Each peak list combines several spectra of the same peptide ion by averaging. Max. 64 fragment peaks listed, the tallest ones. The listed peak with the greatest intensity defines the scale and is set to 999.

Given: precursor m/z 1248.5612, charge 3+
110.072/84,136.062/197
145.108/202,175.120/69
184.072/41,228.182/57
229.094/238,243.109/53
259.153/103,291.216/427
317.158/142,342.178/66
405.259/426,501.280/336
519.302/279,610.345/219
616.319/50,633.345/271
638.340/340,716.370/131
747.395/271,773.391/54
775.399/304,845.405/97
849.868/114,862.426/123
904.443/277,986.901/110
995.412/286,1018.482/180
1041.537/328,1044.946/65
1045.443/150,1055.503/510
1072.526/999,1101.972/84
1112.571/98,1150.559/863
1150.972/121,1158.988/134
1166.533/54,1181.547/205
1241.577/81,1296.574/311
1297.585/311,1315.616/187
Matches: {"(+144.10)-LNEHHENYDSSSGTC(+57.02)NVNNINQPNNNNNNK(+144.10)": 0.99}
Mods: an iTRAQ 4-plex tag on the N-terminus, carbamidomethylation on C15 and an iTRAQ 4-plex tag on K30
Chemical formula: C144[13C]6H231N51[15N]2O58S
Intensity explained: 73%
Backbone bonds with an ion: 17 of 29
Identified fragments: 110.072 = Imm-H, 145.108 = cleaved tag, 229.094 = internal NN, 243.109 = internal NQ, 291.216 = y(1)+, 342.178 = internal NNI, 405.259 = y(2)+, 501.280 = b(3)+, 519.302 = y(3)+, 610.345 = a(4)+, 616.319 = y(4)-NH3+, 633.345 = y(4)+, 638.340 = b(4)+, 747.395 = y(5)+, 775.399 = b(5)+, 849.868 = b(14)-NH3++, 904.443 = b(6)+, 986.901 = b(16)-NH3++, 995.412 = b(16)++, 1018.482 = b(7)+, 1044.946 = b(17)++, 1045.443 = b(17)++ M+1, 1055.503 = y(8)-NH3+, 1072.526 = y(8)+, 1101.972 = b(18)++, 1158.988 = b(19)++, 1181.547 = b(8)+, 1296.574 = b(9)+, 1297.585 = b(9)+ M+1

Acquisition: Sample: Plasmodium falciparum. MS/MS fragmentation: HCD.